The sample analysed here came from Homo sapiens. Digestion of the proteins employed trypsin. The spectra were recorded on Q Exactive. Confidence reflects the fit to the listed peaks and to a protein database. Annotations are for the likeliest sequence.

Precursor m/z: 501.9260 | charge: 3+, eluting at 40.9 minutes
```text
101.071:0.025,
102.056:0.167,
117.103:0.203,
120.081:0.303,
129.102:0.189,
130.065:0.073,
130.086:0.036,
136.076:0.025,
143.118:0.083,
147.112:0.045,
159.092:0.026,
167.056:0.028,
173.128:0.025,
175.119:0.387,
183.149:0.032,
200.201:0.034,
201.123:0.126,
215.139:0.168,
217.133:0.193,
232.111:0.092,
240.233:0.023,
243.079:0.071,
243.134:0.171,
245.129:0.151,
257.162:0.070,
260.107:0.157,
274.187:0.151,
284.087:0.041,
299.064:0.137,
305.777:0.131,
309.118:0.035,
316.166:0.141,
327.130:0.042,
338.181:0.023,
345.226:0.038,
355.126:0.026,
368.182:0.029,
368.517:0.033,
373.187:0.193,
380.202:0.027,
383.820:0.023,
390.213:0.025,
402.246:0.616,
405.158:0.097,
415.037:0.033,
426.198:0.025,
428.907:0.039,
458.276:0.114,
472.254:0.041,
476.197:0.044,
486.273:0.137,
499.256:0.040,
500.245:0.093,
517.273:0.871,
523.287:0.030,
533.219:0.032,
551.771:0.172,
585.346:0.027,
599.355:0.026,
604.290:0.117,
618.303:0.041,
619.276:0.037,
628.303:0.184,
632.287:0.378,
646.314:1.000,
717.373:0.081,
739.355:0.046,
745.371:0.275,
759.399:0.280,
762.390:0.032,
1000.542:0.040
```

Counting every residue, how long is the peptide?
It contains 14 residues.

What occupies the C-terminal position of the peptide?
R = arginine.

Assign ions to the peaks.
| m/z | ion |
|---|---|
| 646.314 | y6 |
| 517.273 | y5 |
| 402.246 | y4 |
| 175.119 | y1 |
| 632.287 | b6 |
| 120.081 | immonium F |
| 759.399 | y7 |
| 745.371 | b7 |
| 373.187 | PFAG internal |
| 217.133 | PF-CO internal |
| 628.303 | y6-H2O |
| 243.134 | LE internal |
| 215.139 | LE-CO internal |
| 102.056 | immonium E |
| 260.107 | b2 |
| 274.187 | y2 |
| 245.129 | PF internal |
| 316.166 | PFA internal |
| 486.273 | PFAGI internal |
| 604.290 | a6 |
| 405.158 | C[Carbamidomethyl]PF internal |
| 500.245 | y5-NH3 |
| 232.111 | a2 |
| 717.373 | a7 |
| 257.162 | y2-NH3 |
| 476.197 | C[Carbamidomethyl]PFA internal |
| 1000.542 | y10 |
| 345.226 | y3 |
| 380.202 | y7++ |
| 599.355 | PFAGIL internal |

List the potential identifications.
VC[Carbamidomethyl]PFAGILEN[Deamidated]GAVR [very high]

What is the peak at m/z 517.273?
The peak at m/z 517.273 comes from y5, that is, the last 5 residues (NGAVR), charge 1+.

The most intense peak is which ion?
The m/z 646.314 peak is y6, meaning the last 6 residues (ENGAVR), charge 1+.